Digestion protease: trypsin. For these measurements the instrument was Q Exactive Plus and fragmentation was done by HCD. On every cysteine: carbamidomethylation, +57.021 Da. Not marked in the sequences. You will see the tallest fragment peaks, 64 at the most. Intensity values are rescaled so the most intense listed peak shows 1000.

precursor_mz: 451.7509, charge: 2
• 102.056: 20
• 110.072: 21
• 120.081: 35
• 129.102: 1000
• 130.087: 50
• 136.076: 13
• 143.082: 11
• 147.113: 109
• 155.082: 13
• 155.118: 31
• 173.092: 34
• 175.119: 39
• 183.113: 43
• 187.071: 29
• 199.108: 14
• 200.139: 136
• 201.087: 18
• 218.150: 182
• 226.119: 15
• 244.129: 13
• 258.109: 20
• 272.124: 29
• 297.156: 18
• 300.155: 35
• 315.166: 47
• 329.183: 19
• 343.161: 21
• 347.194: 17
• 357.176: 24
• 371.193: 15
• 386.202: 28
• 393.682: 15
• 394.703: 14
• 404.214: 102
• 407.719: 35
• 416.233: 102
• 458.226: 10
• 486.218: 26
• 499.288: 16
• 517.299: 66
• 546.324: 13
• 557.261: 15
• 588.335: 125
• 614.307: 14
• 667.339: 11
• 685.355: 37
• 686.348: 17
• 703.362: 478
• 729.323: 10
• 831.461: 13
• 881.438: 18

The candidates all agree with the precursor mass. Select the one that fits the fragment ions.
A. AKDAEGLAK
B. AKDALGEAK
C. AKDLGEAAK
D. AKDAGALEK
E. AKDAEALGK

Candidate B: AKDALGEAK.

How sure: 99%
Assigned peaks: 102.06 Imm-E | 129.10 y1-H2O | 130.09 y1-NH3 | 147.11 y1 | 173.09 int EA-CO | 183.11 b2-NH3 | 187.07 int DA | 200.14 b2 | 201.09 int EA | 218.15 y2 | 244.13 int KD | 258.11 int GEA | 297.16 b3-H2O | 300.16 int DAL | 315.17 b3 | 329.18 y3-H2O | 347.19 y3 | 357.18 int DALG | 371.19 int ALGE | 386.20 b4 | 404.21 y4 | 407.72 y8-NH3²⁺ | 416.23 y8²⁺ | 499.29 b5 | 517.30 y5 | 588.34 y6 | 667.34 b7-H2O | 685.36 b7 | 703.36 y7 | 831.46 y8